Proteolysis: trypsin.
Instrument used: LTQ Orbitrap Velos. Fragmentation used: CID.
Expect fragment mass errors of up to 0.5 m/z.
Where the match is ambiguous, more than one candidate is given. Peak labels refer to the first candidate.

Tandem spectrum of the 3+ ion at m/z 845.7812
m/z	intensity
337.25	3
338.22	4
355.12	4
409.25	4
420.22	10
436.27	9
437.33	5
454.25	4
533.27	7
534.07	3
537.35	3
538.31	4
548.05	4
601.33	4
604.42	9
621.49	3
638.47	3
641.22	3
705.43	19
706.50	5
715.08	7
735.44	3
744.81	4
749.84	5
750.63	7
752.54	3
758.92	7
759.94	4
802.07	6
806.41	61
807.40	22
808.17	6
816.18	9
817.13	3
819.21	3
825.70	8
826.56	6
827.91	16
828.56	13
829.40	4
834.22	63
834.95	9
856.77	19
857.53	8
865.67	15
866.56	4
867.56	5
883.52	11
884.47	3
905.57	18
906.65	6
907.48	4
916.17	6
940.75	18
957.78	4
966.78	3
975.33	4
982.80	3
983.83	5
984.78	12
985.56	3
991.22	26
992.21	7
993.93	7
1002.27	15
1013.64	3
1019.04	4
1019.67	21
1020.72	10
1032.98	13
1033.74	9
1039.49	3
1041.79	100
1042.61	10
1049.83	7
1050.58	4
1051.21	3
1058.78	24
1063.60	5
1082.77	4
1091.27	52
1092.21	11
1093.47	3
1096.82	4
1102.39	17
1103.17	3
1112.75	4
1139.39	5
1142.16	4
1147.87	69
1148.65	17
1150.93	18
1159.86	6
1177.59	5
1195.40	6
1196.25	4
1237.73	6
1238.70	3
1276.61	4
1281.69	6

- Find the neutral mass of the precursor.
  2534.322 Da, found by subtracting 1.00728 from the m/z and multiplying the difference by 3.

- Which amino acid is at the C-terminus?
  Lysine, i.e. K.

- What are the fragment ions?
  1041.79 -> y20^2, 1147.87 -> y22^2, 806.41 -> y8, 1091.27 -> y21^2, 991.22 -> y19^2, 1058.78 -> b20^2, 807.40 -> y8 isotope, 1019.67 -> y10, 856.77 -> b16-18^2, 705.43 -> y7, 1150.93 -> b22-18^2, 905.57 -> y9, 940.75 -> y18^2, 1102.39 -> b21^2, 1002.27 -> b19^2, 865.67 -> b16^2, 883.52 -> y17^2, 1020.72 -> y10 isotope, 420.22 -> y4, 436.27 -> b4-18, 604.42 -> y6, 816.18 -> b15^2, 533.27 -> y5, 906.65 -> y9 isotope, 1237.73 -> y12, 706.50 -> y7 isotope, 454.25 -> b4, 1112.75 -> b10, 638.47 -> b6-18, 1238.70 -> y12 isotope, 534.07 -> y5 isotope, 1013.64 -> b9

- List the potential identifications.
  1) QILVTTNDKVGEFANVTTALSDAK	almost certain

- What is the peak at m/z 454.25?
  The peak at m/z 454.25 comes from b4, that is, the first 4 residues (QILV), charge 1+.

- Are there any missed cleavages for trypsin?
  1, namely after K9.

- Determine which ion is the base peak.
  That peak, m/z 1041.79, is y20^2: the last 20 residues (TTNDKVGEFANVTTALSDAK), charge 2+.